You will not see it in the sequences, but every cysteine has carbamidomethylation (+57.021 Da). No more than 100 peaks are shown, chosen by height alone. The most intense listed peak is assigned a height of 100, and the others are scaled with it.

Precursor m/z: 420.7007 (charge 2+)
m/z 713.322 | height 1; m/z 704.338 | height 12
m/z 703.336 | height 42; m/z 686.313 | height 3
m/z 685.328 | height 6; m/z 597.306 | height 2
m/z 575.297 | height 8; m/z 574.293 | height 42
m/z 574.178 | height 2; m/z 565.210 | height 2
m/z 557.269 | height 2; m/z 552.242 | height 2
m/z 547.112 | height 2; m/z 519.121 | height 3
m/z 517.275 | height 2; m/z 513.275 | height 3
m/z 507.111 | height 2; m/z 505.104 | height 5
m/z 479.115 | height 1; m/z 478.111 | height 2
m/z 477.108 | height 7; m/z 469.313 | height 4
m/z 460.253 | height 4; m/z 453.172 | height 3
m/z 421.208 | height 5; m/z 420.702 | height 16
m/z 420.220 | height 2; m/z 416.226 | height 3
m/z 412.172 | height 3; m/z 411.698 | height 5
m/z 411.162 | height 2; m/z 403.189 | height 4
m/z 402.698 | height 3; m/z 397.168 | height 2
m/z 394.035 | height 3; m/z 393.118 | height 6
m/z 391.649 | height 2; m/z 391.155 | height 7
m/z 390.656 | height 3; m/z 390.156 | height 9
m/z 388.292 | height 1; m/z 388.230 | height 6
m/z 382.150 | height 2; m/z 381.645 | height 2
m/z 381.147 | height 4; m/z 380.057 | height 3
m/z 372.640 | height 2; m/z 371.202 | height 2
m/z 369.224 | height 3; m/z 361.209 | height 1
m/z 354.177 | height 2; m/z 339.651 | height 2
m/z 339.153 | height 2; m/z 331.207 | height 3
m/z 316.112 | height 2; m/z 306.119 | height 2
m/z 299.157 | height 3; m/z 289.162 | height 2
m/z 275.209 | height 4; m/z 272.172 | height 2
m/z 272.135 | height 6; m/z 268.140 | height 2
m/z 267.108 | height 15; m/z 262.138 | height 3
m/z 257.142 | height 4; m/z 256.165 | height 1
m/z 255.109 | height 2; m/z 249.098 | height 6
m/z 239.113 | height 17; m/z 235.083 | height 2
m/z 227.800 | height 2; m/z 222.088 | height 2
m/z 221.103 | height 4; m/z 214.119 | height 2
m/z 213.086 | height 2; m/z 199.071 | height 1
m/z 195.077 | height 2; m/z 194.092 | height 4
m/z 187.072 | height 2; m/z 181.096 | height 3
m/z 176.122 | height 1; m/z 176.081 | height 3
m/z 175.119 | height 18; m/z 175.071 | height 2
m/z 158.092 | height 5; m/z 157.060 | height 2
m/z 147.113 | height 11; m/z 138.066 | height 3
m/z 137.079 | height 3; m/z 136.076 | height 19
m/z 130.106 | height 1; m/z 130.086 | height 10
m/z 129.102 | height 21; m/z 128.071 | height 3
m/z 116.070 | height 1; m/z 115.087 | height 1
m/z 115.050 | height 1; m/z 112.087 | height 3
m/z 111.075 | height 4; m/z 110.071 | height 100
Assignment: HEGEVNR
Probability: 0.99
Close rivals: none in contention
Formula: C33H53N13O13
Monoisotopic mass: 839.3886 Da
Precursor mass error: -2.1 ppm
Identified fragments:
  175.119 y1+
  289.162 y2+
  388.230 y3+
  517.275 y4+
  574.293 y5+
  703.336 y6+
  267.108 b2+
  453.172 b4+
  552.242 b5+
  158.092 y1-NH3+
  272.135 y2-NH3+
  371.202 y3-NH3+
  557.269 y5-NH3+
  685.328 y6-H2O+
  686.313 y6-NH3+
  249.098 b2-H2O+
  306.119 b3-H2O+
  239.113 a2+
  411.698 precursor-H2O++
  420.702 precursor++
  187.072 internal EG
  214.119 internal VN
  316.112 internal EGE
  110.071 imm(H)
  112.087 imm(R-NH3)
  111.075 imm(H) M+1
  176.122 y1+ M+1
  575.297 y5+ M+1
  704.338 y6+ M+1

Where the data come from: The sample was sourced from Mus musculus. Digest: trypsin. Recorded with HCD fragmentation (instrument: Orbitrap Exploris 480).